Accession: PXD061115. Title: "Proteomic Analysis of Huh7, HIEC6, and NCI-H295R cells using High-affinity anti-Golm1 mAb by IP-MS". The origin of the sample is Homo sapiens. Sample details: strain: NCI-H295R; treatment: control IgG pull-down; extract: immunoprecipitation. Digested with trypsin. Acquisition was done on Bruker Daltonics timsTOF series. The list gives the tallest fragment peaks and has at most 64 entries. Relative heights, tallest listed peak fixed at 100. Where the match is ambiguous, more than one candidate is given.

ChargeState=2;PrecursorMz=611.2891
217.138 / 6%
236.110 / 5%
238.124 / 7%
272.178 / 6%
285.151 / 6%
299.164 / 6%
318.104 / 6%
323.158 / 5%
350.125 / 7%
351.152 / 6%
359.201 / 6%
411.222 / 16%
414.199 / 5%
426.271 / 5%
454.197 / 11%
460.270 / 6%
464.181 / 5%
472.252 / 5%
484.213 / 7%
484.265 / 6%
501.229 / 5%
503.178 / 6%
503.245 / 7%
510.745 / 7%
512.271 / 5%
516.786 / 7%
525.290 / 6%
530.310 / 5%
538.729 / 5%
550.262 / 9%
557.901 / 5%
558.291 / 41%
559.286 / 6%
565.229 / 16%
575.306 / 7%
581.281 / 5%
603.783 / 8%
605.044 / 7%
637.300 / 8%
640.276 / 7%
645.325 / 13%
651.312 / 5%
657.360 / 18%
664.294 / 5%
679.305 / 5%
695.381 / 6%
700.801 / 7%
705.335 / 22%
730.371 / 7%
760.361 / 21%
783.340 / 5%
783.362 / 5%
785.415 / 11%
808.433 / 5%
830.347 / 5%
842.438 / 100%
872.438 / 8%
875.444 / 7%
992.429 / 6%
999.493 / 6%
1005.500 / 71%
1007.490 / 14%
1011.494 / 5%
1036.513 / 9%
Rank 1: TDYGQVFTYK, very strong
PTMs: none
Molecular formula: C57H80N12O18
Share of listed intensity explained: 42%
Backbone bonds with an ion: 6 of 9
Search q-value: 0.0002
From protein: Unconventional myosin-X (MYO10, Q9HD67)
Residues: 36-45
Taxon: Homo sapiens
Measured neutral mass: 1220.564 Da
Annotated peaks:
m/z 411.222: y3 +TYK
m/z 558.291: y4 +F
m/z 657.360: y5 +V
m/z 785.415: y6 +Q
m/z 842.438: y7 +G
m/z 1005.500: y8 +Y
m/z 565.229: b5
m/z 664.294: b6 +V